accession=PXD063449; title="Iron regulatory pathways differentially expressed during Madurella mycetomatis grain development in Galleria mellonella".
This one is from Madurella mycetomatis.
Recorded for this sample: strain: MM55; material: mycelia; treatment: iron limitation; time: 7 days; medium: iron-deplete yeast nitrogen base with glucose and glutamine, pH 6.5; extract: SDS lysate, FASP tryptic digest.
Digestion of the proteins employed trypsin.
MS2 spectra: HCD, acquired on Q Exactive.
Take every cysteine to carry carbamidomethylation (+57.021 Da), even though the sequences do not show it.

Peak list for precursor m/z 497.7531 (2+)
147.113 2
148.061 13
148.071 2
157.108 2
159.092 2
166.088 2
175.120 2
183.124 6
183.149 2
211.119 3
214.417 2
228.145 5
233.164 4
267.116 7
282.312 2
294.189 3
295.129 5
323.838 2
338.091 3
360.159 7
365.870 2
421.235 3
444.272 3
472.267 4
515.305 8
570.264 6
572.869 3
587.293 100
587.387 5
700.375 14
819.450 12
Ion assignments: 148.061 y1, 295.129 y2, 228.145 b2, 472.267 b4, 587.293 b5, 700.375 b6, 211.119 b2-NH3, 570.264 b5-NH3, 444.272 a4
Potential peptides:
1) RAPFDLFE (confidence 99%)
PTMs: none | Formula: C47H67N11O13 | Theoretical neutral mass: 993.4920 Da | Intensity explained: 65% | Cleavages seen: 5 of 7 | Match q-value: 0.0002 | Species: Madurella mycetomatis | Precursor neutral mass: 993.492 Da | Termini: one end was not made by the enzyme | Residues the ladder does not order: R1-A2, P3-F4